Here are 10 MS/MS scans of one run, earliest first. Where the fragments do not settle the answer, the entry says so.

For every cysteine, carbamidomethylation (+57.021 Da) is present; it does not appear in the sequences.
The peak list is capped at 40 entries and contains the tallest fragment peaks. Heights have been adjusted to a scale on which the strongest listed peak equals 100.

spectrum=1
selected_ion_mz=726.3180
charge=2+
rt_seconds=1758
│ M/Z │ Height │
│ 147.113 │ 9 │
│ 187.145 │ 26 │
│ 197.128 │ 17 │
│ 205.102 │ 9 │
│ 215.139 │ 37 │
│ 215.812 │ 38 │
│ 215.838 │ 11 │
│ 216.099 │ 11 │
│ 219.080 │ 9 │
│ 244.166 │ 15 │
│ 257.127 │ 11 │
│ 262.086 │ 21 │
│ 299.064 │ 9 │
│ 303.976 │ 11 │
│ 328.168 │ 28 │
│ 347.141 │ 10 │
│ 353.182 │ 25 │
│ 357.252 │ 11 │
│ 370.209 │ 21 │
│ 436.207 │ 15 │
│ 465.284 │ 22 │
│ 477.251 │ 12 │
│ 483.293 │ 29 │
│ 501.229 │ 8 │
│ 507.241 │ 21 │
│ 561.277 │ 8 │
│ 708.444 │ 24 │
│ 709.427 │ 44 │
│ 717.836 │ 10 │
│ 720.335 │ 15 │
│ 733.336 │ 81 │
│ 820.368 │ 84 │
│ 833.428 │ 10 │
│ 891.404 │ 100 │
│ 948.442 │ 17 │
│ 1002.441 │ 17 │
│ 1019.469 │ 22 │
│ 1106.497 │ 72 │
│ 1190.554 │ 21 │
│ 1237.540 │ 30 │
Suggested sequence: TCNQDLNECGLK
Match confidence: probable, 90%
Close rivals: none found
Modified residues: only the fixed ones | Elemental formula: C56H94N18O23S2 | From protein: Nephronectin (NPNT, A0AAA9SAW4) | Neutral mass: 1450.621 Da
Fragment matches:
147.113 y1
477.251 y4
720.335 y6
833.428 y7
948.442 y8
1190.554 y10
262.086 b2

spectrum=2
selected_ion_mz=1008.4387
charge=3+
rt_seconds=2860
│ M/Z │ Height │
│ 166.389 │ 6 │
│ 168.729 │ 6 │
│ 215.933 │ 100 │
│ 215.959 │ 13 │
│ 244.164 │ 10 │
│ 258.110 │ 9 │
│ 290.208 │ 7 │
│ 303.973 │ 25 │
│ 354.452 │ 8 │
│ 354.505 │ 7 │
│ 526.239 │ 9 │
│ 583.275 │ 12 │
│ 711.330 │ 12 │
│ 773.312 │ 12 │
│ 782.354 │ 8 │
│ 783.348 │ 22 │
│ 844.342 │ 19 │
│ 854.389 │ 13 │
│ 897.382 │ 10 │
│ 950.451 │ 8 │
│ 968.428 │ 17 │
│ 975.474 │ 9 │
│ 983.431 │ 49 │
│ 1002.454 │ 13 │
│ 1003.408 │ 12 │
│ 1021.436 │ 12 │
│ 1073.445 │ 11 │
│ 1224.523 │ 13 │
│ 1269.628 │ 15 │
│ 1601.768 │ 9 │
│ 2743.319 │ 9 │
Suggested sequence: EAPVEGEAAEPGSPTAAEGEAASAASSTSS[+79.9663]PK
Match confidence: uncertain, 60%
Close rivals: EAPVEGEAAEPGSPTAAEGEAASAASSTS[+79.9663]SPK - outside chance, 15%; EAPVEGEAAEPGSPTAAEGEAASAASS[+79.9663]TSSPK - outside chance, 5%
Neutral mass: 3022.294 Da
Fragment matches (top candidate):
244.164 y2
773.312 y7
844.342 y8
1073.445 y11
583.275 b6
783.348 b8
854.389 b9
983.431 b10
1224.523 b13
897.382 y9-H2O
975.474 y11-H3PO4
1002.454 parent-H2O(3+)
258.110 int(GEA)

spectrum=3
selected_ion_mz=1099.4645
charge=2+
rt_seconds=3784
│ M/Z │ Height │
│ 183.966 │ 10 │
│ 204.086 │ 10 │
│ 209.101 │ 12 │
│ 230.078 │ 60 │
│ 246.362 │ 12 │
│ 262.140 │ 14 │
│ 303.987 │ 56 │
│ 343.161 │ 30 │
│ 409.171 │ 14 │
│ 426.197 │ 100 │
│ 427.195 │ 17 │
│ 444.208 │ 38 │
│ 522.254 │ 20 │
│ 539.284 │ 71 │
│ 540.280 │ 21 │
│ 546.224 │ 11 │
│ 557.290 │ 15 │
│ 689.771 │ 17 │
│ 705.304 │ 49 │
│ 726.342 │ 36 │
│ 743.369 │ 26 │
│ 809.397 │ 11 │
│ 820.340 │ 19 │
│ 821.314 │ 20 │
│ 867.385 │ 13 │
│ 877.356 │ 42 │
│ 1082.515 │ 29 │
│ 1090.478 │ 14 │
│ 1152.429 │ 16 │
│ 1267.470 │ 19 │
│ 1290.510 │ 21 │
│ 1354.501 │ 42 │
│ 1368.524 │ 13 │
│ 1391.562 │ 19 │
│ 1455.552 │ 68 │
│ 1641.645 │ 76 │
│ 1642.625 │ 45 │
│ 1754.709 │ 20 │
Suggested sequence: DNLTLWTSDM[+15.9949]QGDGEEQN[+0.9840]K
Match confidence: probable, 95%
Close rivals: none found
Modified residues: oxidation on M10 and deamidation on N18 | Elemental formula: C89H136N24O39S | From protein: 14-3-3 protein epsilon (YWHAE, P62261) | Neutral mass: 2196.914 Da
Fragment matches:
262.140 y2
705.304 y6
820.340 y7
877.356 y8
1152.429 y10
1267.470 y11
1354.501 y12
1455.552 y13
1641.645 y14
821.314 y14(2+)
1754.709 y15
230.078 b2
343.161 b3
444.208 b4
557.290 b5
743.369 b6
1290.510 y12-CH4SO
426.197 b4-H2O
539.284 b5-H2O
726.342 b6-NH3

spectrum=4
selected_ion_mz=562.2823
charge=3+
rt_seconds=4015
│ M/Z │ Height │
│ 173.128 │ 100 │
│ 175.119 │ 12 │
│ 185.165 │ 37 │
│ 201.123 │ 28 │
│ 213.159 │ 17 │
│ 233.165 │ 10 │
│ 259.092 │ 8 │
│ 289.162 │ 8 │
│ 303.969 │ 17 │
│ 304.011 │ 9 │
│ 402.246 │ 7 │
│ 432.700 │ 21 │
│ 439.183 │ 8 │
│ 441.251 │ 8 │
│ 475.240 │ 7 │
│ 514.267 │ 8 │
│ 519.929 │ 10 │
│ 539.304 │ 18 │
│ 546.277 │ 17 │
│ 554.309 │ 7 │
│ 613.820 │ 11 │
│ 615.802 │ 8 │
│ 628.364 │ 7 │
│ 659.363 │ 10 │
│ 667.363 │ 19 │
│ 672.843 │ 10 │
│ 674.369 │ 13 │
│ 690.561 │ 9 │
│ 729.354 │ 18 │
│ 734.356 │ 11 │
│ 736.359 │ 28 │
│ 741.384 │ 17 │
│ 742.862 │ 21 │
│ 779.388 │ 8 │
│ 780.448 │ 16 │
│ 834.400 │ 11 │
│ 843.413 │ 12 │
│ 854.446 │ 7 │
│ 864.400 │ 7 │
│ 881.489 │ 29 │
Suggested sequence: no peptide assigned
Neutral mass: 1683.825 Da

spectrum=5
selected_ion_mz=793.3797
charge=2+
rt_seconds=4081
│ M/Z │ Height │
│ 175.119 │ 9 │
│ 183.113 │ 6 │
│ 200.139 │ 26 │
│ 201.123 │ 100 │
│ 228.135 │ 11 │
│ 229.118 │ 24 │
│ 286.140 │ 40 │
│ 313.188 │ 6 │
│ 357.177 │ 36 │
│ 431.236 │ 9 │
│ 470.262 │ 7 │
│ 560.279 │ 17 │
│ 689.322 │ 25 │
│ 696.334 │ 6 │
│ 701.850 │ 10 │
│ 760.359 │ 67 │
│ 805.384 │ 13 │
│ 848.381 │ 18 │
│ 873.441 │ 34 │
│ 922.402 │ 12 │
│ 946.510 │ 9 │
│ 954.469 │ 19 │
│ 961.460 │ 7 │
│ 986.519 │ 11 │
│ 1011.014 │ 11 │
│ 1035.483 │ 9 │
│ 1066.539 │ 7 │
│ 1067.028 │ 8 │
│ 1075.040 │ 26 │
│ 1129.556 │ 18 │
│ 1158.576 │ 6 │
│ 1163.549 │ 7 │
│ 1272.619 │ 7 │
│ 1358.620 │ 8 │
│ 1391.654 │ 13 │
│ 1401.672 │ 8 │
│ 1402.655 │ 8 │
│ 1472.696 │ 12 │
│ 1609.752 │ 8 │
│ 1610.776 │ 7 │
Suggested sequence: NIDNPAIADIYTEH
Match confidence: favoured, 75%
Close rivals: none found
Neutral mass: 1584.745 Da
Fragment matches:
848.381 y7
961.460 y8
1129.556 y10
1358.620 y12
228.135 b2
200.139 a2

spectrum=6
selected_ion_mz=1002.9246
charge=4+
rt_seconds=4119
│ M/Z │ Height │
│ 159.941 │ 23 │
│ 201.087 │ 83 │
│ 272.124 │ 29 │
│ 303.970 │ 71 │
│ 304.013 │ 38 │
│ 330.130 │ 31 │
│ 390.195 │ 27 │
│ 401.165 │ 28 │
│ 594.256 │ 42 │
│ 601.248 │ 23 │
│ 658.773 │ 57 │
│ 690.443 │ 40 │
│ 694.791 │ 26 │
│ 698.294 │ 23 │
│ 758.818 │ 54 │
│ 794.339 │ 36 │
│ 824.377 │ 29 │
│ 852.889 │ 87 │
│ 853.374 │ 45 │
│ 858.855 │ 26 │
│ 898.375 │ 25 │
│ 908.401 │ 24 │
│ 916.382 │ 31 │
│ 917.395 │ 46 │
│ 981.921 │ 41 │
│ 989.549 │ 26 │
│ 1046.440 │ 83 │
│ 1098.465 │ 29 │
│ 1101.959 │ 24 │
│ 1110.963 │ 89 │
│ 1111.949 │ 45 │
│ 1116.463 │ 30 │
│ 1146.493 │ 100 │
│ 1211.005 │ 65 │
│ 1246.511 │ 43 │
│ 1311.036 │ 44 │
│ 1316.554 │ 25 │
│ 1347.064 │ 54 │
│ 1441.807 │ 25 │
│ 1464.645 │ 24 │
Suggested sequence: EKEEAEAEAEAEAEAEAEEEEGAQEEEAAKEDAEEAK via the M+1 peak
Match confidence: probable, 90%
Close rivals: none found
Modified residues: none | Elemental formula: C160H247N41O79 | From protein: Neurofilament light polypeptide (NEFL, P02548) | Neutral mass: 4007.669 Da (M+1 peak)
Fragment matches:
824.377 y15(2+)
852.889 y16(2+)
917.395 y17(2+)
981.921 y18(2+)
1046.440 y19(2+)
1110.963 y20(2+)
1146.493 y21(2+)
1211.005 y22(2+)
1246.511 y23(2+)
1311.036 y24(2+)
916.382 b8
1116.463 b10
594.256 b11(2+)
1316.554 b12
658.773 b12(2+)
758.818 b14(2+)
794.339 b15(2+)
858.855 b16(2+)
908.401 y17-H2O(2+)
1101.959 y20-H2O(2+)
698.294 b6-H2O
898.375 b8-H2O
1098.465 b10-H2O
201.087 int(EA)
272.124 int(AEA)
330.130 int(EEA)
401.165 int(EAEA)

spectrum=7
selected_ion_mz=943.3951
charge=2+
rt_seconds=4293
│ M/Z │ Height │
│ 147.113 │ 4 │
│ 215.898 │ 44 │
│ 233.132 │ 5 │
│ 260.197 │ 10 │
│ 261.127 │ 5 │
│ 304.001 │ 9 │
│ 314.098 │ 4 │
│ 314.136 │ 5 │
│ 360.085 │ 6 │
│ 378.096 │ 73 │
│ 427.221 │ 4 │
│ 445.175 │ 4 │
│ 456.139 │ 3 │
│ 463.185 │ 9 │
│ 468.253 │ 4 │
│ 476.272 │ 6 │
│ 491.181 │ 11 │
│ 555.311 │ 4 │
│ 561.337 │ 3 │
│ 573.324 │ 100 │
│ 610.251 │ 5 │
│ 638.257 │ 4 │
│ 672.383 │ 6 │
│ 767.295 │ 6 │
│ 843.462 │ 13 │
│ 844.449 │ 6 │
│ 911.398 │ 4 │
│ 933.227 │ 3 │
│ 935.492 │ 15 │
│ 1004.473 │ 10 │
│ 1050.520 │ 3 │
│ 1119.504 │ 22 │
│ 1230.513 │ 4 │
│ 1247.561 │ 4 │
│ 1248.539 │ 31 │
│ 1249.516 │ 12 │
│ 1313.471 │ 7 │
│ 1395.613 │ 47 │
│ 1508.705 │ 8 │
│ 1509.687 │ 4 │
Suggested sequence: DDM[+15.9949]IFEDCGN[+0.9840]VPSELK
Match confidence: probable, 95%
Close rivals: none found
Modified residues: oxidation on M3 and deamidation on N10 | Elemental formula: C78H120N18O32S2 | From protein: Sodium/potassium-transporting ATPase subunit beta (ATP1B1, G3MWR4) | Neutral mass: 1884.776 Da
Fragment matches:
147.113 y1
260.197 y2
476.272 y4
573.324 y5
672.383 y6
844.449 y8
1004.473 y9
1119.504 y10
1248.539 y11
1395.613 y12
1508.705 y13
378.096 b3
491.181 b4
638.257 b5
767.295 b6
1313.471 b11
555.311 y5-H2O
314.098 b3-CH4SO
360.085 b3-H2O
463.185 a4
610.251 a5
911.398 parent-CH4SO(2+)
233.132 int(M[+15.9949]I-CO)
261.127 int(M[+15.9949]I)
314.136 int(PSE)
427.221 int(PSEL)

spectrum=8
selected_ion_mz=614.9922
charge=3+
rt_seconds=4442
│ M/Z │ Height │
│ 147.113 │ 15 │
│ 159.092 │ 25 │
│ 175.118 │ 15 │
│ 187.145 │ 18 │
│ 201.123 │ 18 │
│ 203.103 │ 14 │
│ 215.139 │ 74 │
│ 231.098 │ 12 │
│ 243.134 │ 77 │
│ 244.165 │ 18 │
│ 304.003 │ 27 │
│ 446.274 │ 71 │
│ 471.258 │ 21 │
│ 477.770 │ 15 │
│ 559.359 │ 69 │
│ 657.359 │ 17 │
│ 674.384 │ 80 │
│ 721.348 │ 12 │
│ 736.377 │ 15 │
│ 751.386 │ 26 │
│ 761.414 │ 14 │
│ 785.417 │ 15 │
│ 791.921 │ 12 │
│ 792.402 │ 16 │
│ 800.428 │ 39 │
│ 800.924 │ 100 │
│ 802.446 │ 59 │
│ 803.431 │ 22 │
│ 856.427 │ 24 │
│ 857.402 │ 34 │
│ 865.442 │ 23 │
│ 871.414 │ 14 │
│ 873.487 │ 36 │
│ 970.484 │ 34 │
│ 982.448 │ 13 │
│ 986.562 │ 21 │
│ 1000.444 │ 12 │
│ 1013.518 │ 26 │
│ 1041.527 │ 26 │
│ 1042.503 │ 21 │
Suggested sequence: LEVERDN[+0.9840]LAQDLGTLR
Match confidence: probable, 90%
Close rivals: none found
Modified residues: deamidation on N7 | Elemental formula: C77H131N23O29 | From protein: Glial fibrillary acidic protein (GFAP, Q28115) | Neutral mass: 1841.955 Da
Fragment matches:
175.118 y1
446.274 y4
559.359 y5
674.384 y6
802.446 y7
873.487 y8
986.562 y9
751.386 y13(2+)
800.924 y14(2+)
865.442 y15(2+)
243.134 b2
857.402 b7
970.484 b8
1041.527 b9
657.359 y6-NH3
785.417 y7-NH3
791.921 y14-H2O(2+)
792.402 y14-NH3(2+)
856.427 y15-H2O(2+)
215.139 a2

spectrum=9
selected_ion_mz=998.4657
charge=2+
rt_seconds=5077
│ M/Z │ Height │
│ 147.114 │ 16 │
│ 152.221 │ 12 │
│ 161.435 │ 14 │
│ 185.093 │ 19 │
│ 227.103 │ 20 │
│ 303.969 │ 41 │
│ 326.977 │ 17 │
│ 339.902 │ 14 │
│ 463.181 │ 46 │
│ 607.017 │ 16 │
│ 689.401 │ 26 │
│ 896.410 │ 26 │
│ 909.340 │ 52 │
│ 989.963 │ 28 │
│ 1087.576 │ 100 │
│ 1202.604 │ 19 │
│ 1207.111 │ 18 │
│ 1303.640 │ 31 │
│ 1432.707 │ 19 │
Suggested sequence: PSYDTETDPSEGLMNVLK
Match confidence: probable, 90%
Close rivals: none found
Modified residues: none | Elemental formula: C85H134N20O33S | From protein: Calcyclin-binding protein (CACYBP, Q3T168) | Neutral mass: 1994.917 Da
Fragment matches:
147.114 y1
1087.576 y10
1202.604 y11
1303.640 y12
1432.707 y13
185.093 b2
463.181 b4
909.340 b8
989.963 parent-NH3(2+)

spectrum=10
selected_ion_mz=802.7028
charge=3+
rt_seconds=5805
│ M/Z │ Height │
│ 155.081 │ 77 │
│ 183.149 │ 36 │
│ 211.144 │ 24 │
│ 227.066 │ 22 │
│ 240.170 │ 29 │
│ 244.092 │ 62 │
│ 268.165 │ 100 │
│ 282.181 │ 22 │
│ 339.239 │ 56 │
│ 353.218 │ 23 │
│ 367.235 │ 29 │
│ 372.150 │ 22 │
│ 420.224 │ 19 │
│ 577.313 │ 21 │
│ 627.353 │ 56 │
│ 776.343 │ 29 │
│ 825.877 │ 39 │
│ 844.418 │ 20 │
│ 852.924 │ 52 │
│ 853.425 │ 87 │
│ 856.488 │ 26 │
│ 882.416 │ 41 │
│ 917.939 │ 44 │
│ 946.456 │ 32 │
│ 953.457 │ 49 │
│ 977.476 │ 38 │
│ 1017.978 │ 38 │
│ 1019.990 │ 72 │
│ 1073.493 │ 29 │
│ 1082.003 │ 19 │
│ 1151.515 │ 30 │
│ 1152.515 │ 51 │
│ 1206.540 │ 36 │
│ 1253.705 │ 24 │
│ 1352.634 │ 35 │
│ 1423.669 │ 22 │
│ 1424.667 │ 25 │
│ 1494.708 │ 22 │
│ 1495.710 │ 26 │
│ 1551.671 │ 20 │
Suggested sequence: unidentified
Neutral mass: 2405.087 Da

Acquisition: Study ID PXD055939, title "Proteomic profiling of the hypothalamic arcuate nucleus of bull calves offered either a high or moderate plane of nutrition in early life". Sample: Bos taurus. Sample details: material: hypothalamic arcuate nucleus. The enzyme used for digestion was trypsin. Instrument: Q Exactive HF, HCD.